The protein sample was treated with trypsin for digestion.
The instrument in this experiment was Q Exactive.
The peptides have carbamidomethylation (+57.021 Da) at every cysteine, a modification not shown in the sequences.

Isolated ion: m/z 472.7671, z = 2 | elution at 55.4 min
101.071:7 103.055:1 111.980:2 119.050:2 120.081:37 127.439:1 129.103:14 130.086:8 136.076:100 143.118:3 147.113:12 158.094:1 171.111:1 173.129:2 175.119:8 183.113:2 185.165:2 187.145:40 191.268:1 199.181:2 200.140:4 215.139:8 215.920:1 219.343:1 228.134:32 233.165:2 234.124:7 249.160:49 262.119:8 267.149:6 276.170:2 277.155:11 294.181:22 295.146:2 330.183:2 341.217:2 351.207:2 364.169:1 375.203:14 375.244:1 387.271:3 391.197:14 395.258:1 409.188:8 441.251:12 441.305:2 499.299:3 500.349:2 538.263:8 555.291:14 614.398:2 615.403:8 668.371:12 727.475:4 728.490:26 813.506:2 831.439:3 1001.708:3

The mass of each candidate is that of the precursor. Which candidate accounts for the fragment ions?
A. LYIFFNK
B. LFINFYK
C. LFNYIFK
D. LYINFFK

Which one? D, LYINFFK. Matched ions (b and y): 5 for A, 2 for B, 5 for C and 7 for D.

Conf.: very strong, 99%
What each peak is: 147.113: y1 +K | 294.181: y2 +F | 441.251: y3 +F | 555.291: y4 +N | 668.371: y5 +I | 831.439: y6 +Y | 277.155: b2 +LY | 129.103: y1-H2O | 130.086: y1-NH3 | 276.170: y2-H2O | 538.263: y4-NH3 | 249.160: a2 | 200.140: IN-CO internal | 228.134: IN internal | 234.124: NF-CO internal | 262.119: NF internal | 267.149: FF-CO internal | 295.146: FF internal | 375.203: INF internal | 391.197: YIN internal | 409.188: NFF internal | 120.081: Imm-F | 136.076: Imm-Y